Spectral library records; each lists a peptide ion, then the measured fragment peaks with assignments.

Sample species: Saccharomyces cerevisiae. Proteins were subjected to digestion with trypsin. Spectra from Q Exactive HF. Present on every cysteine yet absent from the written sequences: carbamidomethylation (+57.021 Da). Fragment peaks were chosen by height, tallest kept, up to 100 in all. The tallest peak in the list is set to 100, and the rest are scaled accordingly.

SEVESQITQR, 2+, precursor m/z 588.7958
84.081, 17
86.097, 100 immonium L/I
101.071, 7 immonium Q
104.053, 4
107.408, 1
110.072, 21
120.081, 5
126.055, 3
129.102, 27
136.076, 5
141.102, 1
143.118, 1
147.113, 18
154.049, 2
156.076, 15
159.076, 4
162.702, 1
170.044, 1
171.076, 6
175.119, 13 y1
183.113, 1
185.165, 59
189.087, 14 a2
199.071, 2 b2-H2O
201.123, 8
209.139, 4
212.103, 6
213.160, 9
216.098, 4
217.082, 31 b2
225.123, 1
226.118, 2
229.118, 7
234.123, 1
237.134, 2
240.097, 5
243.133, 4
246.090, 2
248.160, 3
255.144, 5
258.108, 7
260.197, 7
270.181, 2
276.155, 6
280.165, 2
284.134, 1
286.152, 1 y2-NH3
294.144, 2
296.134, 2
309.119, 1
312.156, 8
315.129, 6
325.187, 2
330.165, 6
334.175, 1
347.229, 9
355.160, 2
357.122, 3
361.244, 1
369.139, 1
372.120, 1
373.172, 9
380.666, 1
387.198, 1 y3-NH3
389.147, 2
390.196, 9
404.224, 7 y3
425.239, 1
444.172, 5
471.292, 7
486.165, 1
504.212, 3
517.310, 7 y4
521.238, 11
557.196, 1
564.155, 1
571.345, 8
599.348, 2
632.270, 1
645.368, 4 y5
650.284, 7
707.346, 2
732.399, 20 y6
736.410, 2
761.310, 4
778.337, 2
843.428, 1 y7-H2O
861.442, 11 y7
880.456, 1
907.374, 1
960.508, 5 y8
964.405, 10
Confidence: 99%

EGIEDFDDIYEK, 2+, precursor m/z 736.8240
102.055, 33 a1
110.072, 15
113.071, 5
120.081, 81 immonium F
129.102, 43 y1-H2O
136.076, 41 immonium Y
141.066, 13
143.118, 33
147.113, 58 y1
153.730, 3
155.118, 3
157.134, 6
159.076, 13 a2
162.710, 3
163.640, 3
169.061, 49 b2-H2O
173.128, 12
177.087, 3
181.061, 11
183.149, 16
186.124, 4
187.071, 67 b2
197.129, 13
201.123, 34 int(DI-CO)
211.144, 23
214.119, 17
215.139, 33 int(IE-CO)
227.066, 13
229.118, 44 int(DI)
235.107, 34 int(DF-CO)
240.134, 17
243.135, 20 int(IE)
247.111, 4
249.160, 6
254.150, 73
258.145, 71 y2-H2O
263.102, 35 int(DF)
272.160, 6 a3
276.155, 32 y2
279.134, 24
282.145, 24 b3-H2O
293.113, 19 int(YE)
298.139, 4
300.154, 21 b3
309.605, 3
311.137, 5
316.150, 5
324.230, 3
325.188, 4
328.161, 15
332.045, 3
343.234, 4
344.145, 39 int(DDI)
353.217, 3
355.233, 4
358.161, 18 int(IED)
371.228, 3
374.135, 7 int(EDF-H2O)
378.129, 58 int(DFD)
392.146, 5 int(EDF)
403.196, 6
411.188, 11 b4-H2O
421.211, 3 y3-H2O
425.146, 4
438.272, 4
439.219, 100 y3
445.207, 5
463.219, 14
477.240, 11
489.162, 13
493.156, 40 int(DFDD)
507.207, 4 int(DDIY)
508.204, 5
524.093, 3
526.216, 7 b5-H2O
552.305, 25 y4
560.247, 6
568.170, 5
573.471, 3
578.247, 5 y9-H2O^2+
604.189, 27
620.730, 3
622.198, 13
648.385, 4
667.330, 21 y5
689.390, 4
717.272, 4
782.355, 21 y6
788.462, 6
801.428, 5
901.550, 3
929.423, 16 y7
958.822, 3
975.535, 4
1044.446, 20 y8
1173.490, 4 y9
1208.999, 3
Confidence: 99%

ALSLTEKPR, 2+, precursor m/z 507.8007
72.081, 6
74.061, 6 immonium T
80.649, 1
84.081, 22 immonium K-NH3
86.097, 100 immonium L/I
101.071, 4
102.055, 5 immonium E
110.071, 7
114.103, 1
115.087, 1
120.081, 40
129.102, 56
133.061, 2
136.076, 10
140.082, 1
143.118, 2
147.113, 27
155.118, 1
157.133, 96 a2
169.061, 1
173.128, 41 int(LS-CO)
183.113, 4 int(LS-H2O)
185.128, 36 b2
187.144, 45 int(LT-CO)
195.076, 1
197.129, 2 int(LT-H2O)
201.123, 16 int(LS)
207.113, 1
212.139, 1
214.427, 7
215.139, 52 int(LT)
221.129, 4
229.118, 2
231.113, 6
234.144, 1
240.134, 7 int(EK-H2O)
248.160, 1
249.123, 2
254.150, 17 b3-H2O
258.144, 1 int(EK)
272.174, 23 y2
276.170, 12
284.160, 5 int(SLT-H2O)
291.165, 4
294.181, 89
302.171, 5 int(SLT)
306.677, 4 y5-H2O^2+
310.177, 1
311.686, 2
315.682, 12 y5^2+
324.192, 1
334.198, 1
339.240, 4
359.191, 2 int(TEK)
362.208, 5
366.213, 1
372.224, 7
383.238, 3 y3-NH3
399.232, 1
400.266, 35 y3
406.734, 7 y7-H2O^2+
413.203, 2
415.739, 9 y7^2+
460.524, 1
464.286, 1
472.283, 1 y8^2+
477.478, 1
490.306, 1
500.601, 1
511.298, 5 y4-H2O
529.309, 22 y4
586.331, 2
612.345, 2 y5-H2O
613.332, 5 y5-NH3
630.356, 62 y5
634.297, 1
725.427, 1
743.442, 17
812.463, 2 y7-H2O
813.445, 5 y7-NH3
830.472, 47 y7
1009.704, 1
Confidence: 99%